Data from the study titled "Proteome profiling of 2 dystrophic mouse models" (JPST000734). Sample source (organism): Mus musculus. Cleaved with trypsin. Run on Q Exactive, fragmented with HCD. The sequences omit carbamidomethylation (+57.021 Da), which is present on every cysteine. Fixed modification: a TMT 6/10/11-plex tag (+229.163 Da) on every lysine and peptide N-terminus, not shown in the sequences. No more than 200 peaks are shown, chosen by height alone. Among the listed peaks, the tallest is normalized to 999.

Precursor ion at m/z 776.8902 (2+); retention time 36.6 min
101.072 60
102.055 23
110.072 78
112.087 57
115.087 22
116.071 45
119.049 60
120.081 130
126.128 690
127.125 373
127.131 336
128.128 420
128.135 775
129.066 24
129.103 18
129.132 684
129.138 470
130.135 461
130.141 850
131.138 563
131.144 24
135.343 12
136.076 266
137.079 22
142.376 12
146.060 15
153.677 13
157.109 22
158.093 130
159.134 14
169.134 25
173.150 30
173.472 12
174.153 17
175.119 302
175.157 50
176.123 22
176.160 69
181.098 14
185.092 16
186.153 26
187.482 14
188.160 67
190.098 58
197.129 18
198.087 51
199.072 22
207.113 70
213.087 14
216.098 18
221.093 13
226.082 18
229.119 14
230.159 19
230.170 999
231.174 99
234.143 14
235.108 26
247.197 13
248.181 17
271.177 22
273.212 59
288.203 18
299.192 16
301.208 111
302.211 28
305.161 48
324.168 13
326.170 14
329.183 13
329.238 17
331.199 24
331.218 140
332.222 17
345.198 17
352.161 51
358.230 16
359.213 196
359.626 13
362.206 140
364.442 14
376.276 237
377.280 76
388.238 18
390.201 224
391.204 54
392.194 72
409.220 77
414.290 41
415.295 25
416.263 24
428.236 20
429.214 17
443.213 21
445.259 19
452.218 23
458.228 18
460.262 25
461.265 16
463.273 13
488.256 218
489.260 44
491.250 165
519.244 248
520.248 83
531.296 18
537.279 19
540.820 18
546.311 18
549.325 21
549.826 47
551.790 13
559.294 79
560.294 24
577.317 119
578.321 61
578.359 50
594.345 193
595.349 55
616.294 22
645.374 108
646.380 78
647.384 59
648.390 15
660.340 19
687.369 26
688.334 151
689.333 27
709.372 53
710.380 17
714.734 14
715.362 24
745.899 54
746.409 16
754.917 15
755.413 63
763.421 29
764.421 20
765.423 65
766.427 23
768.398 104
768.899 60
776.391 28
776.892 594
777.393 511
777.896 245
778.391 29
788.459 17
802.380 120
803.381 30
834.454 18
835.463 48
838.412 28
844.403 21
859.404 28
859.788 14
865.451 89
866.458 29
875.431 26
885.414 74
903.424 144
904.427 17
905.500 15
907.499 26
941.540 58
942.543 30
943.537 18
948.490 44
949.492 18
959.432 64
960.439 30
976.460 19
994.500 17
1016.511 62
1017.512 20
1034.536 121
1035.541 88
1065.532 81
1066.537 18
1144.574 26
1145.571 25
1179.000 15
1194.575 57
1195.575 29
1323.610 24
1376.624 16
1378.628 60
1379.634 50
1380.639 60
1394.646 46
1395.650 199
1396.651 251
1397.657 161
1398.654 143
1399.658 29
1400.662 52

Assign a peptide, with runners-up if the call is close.
CEPVEDW(diox)K (prob. 0.90)

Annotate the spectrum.
102.055 [immonium E], 126.128 [reporter ion], 127.125 [reporter ion], 127.131 [reporter ion], 128.128 [reporter ion], 128.135 [reporter ion], 129.132 [reporter ion], 129.138 [reporter ion], 130.135 [reporter ion], 130.141 [reporter ion], 131.138 [reporter ion], 131.144 [reporter ion], 230.170 [cleaved tag], 231.174 [cleaved tag M+1], 326.170 [internal EPV], 362.206 [a(1)], 376.276 [y(1)], 377.280 [y(1) M+1], 390.201 [b(1)], 391.204 [b(1) M+1], 491.250 [a(2)], 519.244 [b(2)], 520.248 [b(2) M+1], 577.317 [y(2)-NH3], 578.321 [y(2)-NH3 M+1], 594.345 [y(2)], 595.349 [y(2) M+1], 616.294 [b(3)], 687.369 [a(4)], 709.372 [y(3)], 710.380 [y(3) M+1], 715.362 [b(4)], 776.892 [precursor(2+)], 777.393 [precursor(2+) M+1], 777.896 [precursor(2+) M+2], 778.391 [precursor(2+) M+3], 838.412 [y(4)], 844.403 [b(5)], 959.432 [b(6)], 960.439 [b(6) M+1], 1034.536 [y(6)], 1035.541 [y(6) M+1]

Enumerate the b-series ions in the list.
b1, b2, b3, b4, b5 and b6.

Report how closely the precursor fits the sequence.
From the calculated m/z, 776.8895, an error of +0.9 ppm follows.

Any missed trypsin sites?
Missed cleavages: none.

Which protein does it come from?
F-box only protein 6 (Fbxo6, Q9QZN4), residues 60 to 67.